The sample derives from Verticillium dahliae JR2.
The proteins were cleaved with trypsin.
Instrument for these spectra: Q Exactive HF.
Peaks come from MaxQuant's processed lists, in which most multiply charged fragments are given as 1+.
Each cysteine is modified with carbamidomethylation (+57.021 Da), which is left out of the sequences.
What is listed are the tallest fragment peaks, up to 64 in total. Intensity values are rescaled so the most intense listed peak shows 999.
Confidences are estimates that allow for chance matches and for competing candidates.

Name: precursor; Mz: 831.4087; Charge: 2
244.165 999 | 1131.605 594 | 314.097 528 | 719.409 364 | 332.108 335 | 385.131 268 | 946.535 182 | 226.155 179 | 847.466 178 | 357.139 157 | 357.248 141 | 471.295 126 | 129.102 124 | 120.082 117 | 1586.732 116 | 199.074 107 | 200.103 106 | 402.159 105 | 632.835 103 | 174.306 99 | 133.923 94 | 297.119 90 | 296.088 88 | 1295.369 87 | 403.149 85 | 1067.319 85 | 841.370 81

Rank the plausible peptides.
ESDAQGQVQTFNLPK
How sure: 0.99

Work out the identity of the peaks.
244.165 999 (y2) | 1131.605 594 (y10) | 314.097 528 (b3-H2O) | 719.409 364 (y6) | 332.108 335 (b3) | 385.131 268 (b4-H2O) | 946.535 182 (y8) | 226.155 179 (y2-H2O) | 847.466 178 (y7) | 357.139 157 (?) | 357.248 141 (y3) | 471.295 126 (y4) | 129.102 124 (y1-H2O) | 120.082 117 (F immonium) | 1586.732 116 (?) | 199.074 107 (b2-H2O) | 200.103 106 (internal-AQ) | 402.159 105 (internal-SDAQ) | 632.835 103 (?) | 174.306 99 (?) | 133.923 94 (?) | 297.119 90 (?) | 296.088 88 (?) | 1295.369 87 (?) | 403.149 85 (b4) | 1067.319 85 (?) | 841.370 81 (?)

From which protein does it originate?
ATP synthase H chain (BJF96_g4765, A0A2J8EC52), residues 60 to 74.